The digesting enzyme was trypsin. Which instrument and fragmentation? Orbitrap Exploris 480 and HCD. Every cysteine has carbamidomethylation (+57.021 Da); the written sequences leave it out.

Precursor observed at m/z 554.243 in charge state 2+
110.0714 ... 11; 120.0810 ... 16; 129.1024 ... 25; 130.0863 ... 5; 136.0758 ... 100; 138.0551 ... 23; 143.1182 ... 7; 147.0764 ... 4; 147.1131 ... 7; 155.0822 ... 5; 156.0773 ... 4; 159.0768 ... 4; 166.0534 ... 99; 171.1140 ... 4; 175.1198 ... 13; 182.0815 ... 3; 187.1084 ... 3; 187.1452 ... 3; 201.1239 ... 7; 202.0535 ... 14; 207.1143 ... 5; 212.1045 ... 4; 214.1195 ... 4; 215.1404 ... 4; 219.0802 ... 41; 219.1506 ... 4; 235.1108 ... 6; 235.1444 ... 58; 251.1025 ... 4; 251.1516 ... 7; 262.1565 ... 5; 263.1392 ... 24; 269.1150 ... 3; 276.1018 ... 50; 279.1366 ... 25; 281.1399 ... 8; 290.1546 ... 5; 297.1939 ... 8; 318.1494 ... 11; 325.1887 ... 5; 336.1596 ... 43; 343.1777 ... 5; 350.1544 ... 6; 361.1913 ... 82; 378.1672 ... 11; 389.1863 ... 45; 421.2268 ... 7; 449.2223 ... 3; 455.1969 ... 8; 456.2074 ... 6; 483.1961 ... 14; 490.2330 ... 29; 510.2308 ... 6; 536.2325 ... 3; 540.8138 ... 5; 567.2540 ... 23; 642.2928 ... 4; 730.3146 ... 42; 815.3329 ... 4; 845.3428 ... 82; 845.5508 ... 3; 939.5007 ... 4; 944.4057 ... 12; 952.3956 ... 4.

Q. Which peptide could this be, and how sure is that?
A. YVDYGGYDR
How sure: secure, 99%

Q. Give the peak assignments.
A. 175.1198 [y1+ +R]; 510.2308 [y4+ +GYD]; 567.2540 [y5+ +G]; 730.3146 [y6+ +Y]; 845.3428 [y7+ +D]; 944.4057 [y8+ +V]; 263.1392 [b2+ +YV]; 378.1672 [b3+ +D]; 235.1444 [a2+]; 136.0758 [imm. Y]